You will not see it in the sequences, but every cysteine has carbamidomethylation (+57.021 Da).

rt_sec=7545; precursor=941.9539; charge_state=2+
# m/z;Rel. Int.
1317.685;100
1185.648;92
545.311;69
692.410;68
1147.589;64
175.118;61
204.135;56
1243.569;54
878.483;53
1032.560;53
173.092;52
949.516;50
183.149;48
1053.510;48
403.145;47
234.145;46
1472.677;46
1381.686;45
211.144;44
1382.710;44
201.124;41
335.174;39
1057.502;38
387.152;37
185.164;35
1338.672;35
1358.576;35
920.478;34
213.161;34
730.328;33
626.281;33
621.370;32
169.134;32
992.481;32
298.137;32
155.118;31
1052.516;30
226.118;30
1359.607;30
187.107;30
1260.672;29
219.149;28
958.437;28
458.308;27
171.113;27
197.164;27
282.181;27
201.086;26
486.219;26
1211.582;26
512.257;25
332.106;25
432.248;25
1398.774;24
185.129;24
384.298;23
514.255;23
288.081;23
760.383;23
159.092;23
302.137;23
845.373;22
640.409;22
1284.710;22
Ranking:
- ATDDVGLDM[Oxidation]AWAYGLIR, almost certain
Modifications: oxidation on M9
Molecular formula: C83H127N21O27S
Theoretical neutral mass: 1881.8931 Da
Bond coverage: 10 of 16
Protein match: Soluble lytic murein transglycosylase (Rmet_0176, Q1LS14)
Protein's organism: Cupriavidus metallidurans
Measured neutral mass: 1881.893 Da
Matched peaks: imm W = 159.092, b2 = 173.092, y1 = 175.118, internal TDD = 332.106, internal DDVG = 387.152, b4 = 403.145, y4 = 458.308, y5 = 621.370, y6 = 692.410, y7 = 878.483, y8 = 949.516, y9-CH4SO = 1032.560, y10-CH4SO = 1147.589, y10 = 1211.582, y11-CH4SO = 1260.672, y12-CH4SO = 1317.685, y12 = 1381.686

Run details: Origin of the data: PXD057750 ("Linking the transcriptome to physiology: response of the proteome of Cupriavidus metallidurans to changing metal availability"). organism=Cupriavidus metallidurans CH34. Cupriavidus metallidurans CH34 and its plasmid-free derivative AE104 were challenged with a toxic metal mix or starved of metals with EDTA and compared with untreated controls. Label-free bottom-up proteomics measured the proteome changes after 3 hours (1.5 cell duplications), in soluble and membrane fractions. Ultrasonication, ultracentrifugation into soluble and membrane fractions, SP3 digestion with trypsin/Lys-C, C18 cleanup; 180 min nanoLC gradient, Orbitrap Exploris 480 with FAIMS, label-free. Experimental condition: medium: Tris-buffered mineral salt medium with sodium gluconate. The proteins underwent trypsin digestion. Acquired on Orbitrap Exploris 480 with HCD.